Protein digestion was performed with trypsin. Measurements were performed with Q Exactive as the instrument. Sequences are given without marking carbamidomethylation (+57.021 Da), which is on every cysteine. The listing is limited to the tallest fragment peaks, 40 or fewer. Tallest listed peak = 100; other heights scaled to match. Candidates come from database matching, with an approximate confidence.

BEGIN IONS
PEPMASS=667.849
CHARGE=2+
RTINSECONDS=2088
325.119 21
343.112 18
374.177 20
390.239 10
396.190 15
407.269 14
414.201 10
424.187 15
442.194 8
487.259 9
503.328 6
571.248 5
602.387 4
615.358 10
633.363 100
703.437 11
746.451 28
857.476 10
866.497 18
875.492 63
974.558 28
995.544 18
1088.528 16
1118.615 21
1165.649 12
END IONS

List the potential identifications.
ESGSVEIPEFLK
Assignment confidence: 99%

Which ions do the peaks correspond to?
  407.269 y3 +FLK
  633.363 y5 +PE
  746.451 y6 +I
  875.492 y7 +E
  974.558 y8 +V
  1118.615 y10 +GS
  390.239 y3-NH3
  615.358 y5-H2O
  857.476 y7-H2O
  442.194 b5-H2O
  487.259 int IPEF

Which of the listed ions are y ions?
y3, y5, y6, y7, y8 and y10.

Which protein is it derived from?
Cell division protein FtsZ homolog 2-1, chloroplastic (FTSZ2-1, O82533), residues 457 to 468; number of other genes with the same peptide: 1.

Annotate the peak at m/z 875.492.
m/z: 875.492 | Ion: y7 | Description: the last 7 residues (EIPEFLK), charge 1+